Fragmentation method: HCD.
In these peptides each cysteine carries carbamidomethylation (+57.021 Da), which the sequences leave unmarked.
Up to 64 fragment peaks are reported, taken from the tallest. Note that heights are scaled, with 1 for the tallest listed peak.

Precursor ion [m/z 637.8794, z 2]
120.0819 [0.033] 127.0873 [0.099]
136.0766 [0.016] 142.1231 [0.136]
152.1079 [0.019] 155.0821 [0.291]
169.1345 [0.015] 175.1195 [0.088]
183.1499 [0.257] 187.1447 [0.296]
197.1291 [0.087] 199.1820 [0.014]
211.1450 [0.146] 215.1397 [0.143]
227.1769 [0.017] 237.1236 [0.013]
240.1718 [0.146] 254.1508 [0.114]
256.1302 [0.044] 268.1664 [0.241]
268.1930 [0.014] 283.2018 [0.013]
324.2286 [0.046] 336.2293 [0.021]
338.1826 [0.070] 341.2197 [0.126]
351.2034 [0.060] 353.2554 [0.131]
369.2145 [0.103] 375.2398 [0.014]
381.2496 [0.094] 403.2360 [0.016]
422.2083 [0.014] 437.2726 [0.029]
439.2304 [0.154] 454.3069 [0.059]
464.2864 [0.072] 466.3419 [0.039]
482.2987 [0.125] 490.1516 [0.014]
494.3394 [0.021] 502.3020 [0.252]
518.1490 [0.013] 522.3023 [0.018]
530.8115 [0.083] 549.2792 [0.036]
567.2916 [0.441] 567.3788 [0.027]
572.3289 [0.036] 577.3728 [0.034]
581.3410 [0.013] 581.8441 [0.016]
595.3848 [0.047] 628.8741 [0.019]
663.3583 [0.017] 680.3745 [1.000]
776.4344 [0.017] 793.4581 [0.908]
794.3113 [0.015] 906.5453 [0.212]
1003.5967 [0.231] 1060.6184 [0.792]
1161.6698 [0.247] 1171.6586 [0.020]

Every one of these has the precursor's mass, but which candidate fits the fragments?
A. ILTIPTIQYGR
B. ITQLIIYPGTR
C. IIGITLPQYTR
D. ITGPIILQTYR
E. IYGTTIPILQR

It's D: ITGPIILQTYR.

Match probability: 99%
Matched peaks:
680.3745 y5
793.4581 y6
1060.6184 y9
567.2916 y4
187.1447 a2
155.0821 internal GP
183.1499 internal PI-CO
502.3020 y8++
1161.6698 y10
268.1664 internal GPI
1003.5967 y8
906.5453 y7
439.2304 y3
211.1450 internal PI
215.1397 b2
341.2197 a4
482.2987 b5
254.1508 b3-H2O
369.2145 b4
127.0873 internal GP-CO
381.2496 internal GPII
175.1195 y1
197.1291 b2-H2O
530.8115 y9++
464.2864 b5-H2O
338.1826 y2
351.2034 b4-H2O
454.3069 a5
595.3848 b6
324.2286 internal PII
256.1302 internal TGP
572.3289 y10-H2O++
549.2792 y4-H2O
577.3728 b6-H2O
628.8741 parent-H2O++
522.3023 y9-NH3++
776.4344 y6-NH3
227.1769 internal II
581.8441 y10++ iso1
136.0766 Imm-Y
422.2083 y3-NH3
199.1820 internal II-CO
581.3410 y10++